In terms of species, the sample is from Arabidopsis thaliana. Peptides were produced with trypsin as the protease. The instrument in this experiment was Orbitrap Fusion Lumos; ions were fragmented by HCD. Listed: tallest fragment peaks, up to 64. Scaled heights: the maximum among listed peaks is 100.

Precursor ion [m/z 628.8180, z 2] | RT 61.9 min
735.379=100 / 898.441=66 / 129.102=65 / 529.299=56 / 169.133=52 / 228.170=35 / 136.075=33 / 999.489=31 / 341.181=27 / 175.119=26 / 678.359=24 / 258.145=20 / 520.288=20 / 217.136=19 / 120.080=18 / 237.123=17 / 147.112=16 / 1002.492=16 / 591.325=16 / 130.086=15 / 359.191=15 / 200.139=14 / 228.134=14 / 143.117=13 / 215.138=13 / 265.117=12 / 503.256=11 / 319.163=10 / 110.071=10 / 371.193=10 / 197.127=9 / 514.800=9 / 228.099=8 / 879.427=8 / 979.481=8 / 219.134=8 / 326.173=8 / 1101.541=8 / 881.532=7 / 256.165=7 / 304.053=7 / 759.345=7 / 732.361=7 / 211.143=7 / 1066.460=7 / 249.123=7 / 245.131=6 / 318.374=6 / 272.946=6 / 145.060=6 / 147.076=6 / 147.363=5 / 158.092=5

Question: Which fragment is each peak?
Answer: {"y1 +R": 175.119, "y4 +PTF": 520.288, "y5 +A": 591.325, "y6 +S": 678.359, "y7 +G": 735.379, "y8 +Y": 898.441, "y9 +T": 999.489, "b2 +SG": 145.060, "b3 +L": 258.145, "b4 +T": 359.191, "y1-NH3": 158.092, "y4-NH3": 503.256, "b4-H2O": 341.181, "internal-LT-H2O": 197.127, "internal-LT": 215.138, "internal-TY-CO": 237.123, "internal-TF": 249.123, "internal-TY": 265.117, "Imm-F": 120.080, "Imm-Y": 136.075}

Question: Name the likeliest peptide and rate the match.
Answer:
1. SGLTYGSAPTFR (99%)

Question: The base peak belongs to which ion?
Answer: The peak at m/z 735.379 is y7: the last 7 residues (GSAPTFR), charge 1+.

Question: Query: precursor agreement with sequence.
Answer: Calculation gives m/z 628.8171, hence an error of +1.4 ppm.

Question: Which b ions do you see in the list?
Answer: b2, b3 and b4.

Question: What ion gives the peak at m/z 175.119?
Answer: For m/z 175.119, the assignment is y1: the last residue (R), charge 1+.